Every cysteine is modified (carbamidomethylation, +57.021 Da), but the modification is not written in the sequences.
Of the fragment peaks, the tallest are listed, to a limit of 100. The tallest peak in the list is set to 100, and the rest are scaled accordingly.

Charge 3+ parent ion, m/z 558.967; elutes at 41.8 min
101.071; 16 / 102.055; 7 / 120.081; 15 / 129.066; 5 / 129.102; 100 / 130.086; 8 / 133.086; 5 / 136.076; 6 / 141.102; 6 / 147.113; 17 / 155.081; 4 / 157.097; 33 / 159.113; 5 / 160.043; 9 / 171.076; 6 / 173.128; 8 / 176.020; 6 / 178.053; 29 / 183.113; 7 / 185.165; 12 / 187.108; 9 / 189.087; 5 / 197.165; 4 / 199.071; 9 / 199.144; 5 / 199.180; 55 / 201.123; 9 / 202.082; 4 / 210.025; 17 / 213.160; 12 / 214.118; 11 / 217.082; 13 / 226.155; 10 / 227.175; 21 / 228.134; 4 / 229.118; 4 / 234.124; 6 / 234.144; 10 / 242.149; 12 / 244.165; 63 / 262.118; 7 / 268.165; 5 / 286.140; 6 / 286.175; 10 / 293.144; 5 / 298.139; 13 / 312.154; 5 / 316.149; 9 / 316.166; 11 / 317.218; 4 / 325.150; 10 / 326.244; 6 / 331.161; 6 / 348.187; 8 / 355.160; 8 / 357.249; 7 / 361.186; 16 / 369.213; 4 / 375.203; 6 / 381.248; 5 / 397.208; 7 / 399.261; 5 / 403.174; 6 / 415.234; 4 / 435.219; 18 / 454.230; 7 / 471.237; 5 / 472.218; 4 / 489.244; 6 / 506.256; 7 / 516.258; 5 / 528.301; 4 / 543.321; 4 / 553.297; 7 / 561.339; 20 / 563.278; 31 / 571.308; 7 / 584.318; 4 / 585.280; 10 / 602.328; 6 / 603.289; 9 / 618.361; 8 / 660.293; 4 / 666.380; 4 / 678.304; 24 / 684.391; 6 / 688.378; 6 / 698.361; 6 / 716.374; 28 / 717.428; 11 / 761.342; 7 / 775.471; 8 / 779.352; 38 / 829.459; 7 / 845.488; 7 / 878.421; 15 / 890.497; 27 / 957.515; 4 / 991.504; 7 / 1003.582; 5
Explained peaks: y1 = 147.113; y2 = 234.144; y3 = 348.187; y4 = 435.219; y5 = 506.256; y6 = 563.278; y7 = 678.304; y8 = 779.352; y9 = 878.421; y10 = 991.504; y12 2+ = 602.328; b2 = 157.097; b3 = 286.140; b6 = 571.308; b7 = 684.391; y1-NH3 = 130.086; y3-NH3 = 331.161; y7-H2O = 660.293; y8-H2O = 761.342; b4-H2O = 355.160; b5-H2O = 454.230; b7-H2O = 666.380; a2 = 129.102; precursor-NH3 3+ = 553.297; int SVV-H2O = 268.165; int SVV = 286.175; int VES-H2O = 298.139; int VES = 316.149; int VIL = 326.244; int SVVI = 399.261; imm E = 102.055
Call: GVESVVILVTDGASNSK
How sure: high
Calculated mass: 1673.8836 Da; Intensity explained: 38%; Bond coverage: 14 of 16; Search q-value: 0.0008; Measured neutral mass: 1673.879 Da
Apparently also in the isolation window: IRAM(ox)DLINIMVQLK, charge 3, m/z 558.65; its peaks: b5 = 603.289; y5 = 618.361; b6 = 716.374; b7 = 829.459; y7 = 845.488

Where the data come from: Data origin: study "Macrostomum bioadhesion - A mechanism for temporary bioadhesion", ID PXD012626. The origin of the sample is Macrostomum lignano. Sample conditions: strain: DV1; material: adhesive footprints. Enzymatic digestion was performed using trypsin. Spectra were recorded on Q Exactive using HCD fragmentation.